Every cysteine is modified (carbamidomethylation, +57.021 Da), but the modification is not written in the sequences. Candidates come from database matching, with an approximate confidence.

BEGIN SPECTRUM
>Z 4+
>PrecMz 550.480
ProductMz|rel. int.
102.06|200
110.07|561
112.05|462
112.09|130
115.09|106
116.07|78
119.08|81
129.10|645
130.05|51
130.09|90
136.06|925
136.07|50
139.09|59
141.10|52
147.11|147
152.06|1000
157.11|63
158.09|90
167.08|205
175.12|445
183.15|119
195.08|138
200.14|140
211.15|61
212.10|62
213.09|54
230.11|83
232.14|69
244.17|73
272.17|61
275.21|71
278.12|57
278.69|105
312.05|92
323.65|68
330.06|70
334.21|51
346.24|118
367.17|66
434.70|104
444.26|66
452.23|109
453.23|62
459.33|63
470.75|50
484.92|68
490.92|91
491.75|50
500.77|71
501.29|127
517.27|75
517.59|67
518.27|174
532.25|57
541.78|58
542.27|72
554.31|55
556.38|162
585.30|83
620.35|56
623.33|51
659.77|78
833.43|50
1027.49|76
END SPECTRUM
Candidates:
1. TQHKQPDS[Phospho]DS[Phospho]DDEPIAKK (0.90)
Modifications: phosphorylation on S8 and phosphorylation on S10
Chemical formula: C84H137N25O40P2
Calculated mass: 2197.8930 Da
Share of listed intensity explained: 28%
Cleavages seen: 8 of 17
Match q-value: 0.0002
Protein: DNA topoisomerase I (NCU09118, V5IQ16)
Marked peaks: 147.11 (y1), 275.21 (y2), 346.24 (y3), 459.33 (y4), 556.38 (y5), 278.69 (y5^2), 230.11 (b2), 367.17 (b3), 623.33 (b5), 129.10 (y1-H2O), 130.09 (y1-NH3), 334.21 (y6-H2O^2), 212.10 (b2-H2O), 213.09 (b2-NH3), 102.06 (imm. E), 110.07 (imm. H)

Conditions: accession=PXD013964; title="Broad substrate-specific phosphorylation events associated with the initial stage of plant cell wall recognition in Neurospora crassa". Derived from Neurospora crassa. Sample conditions: strain: FGSC 2489; genotype: wild type; medium: Vogel's salts, pre-grown on 2% sucrose; treatment: D-xylose; dose: 2 mM; time: 2 minute; extract: IMAC phosphopeptide enrichment. The protein sample was treated with trypsin for digestion. The instrument used was Q Exactive.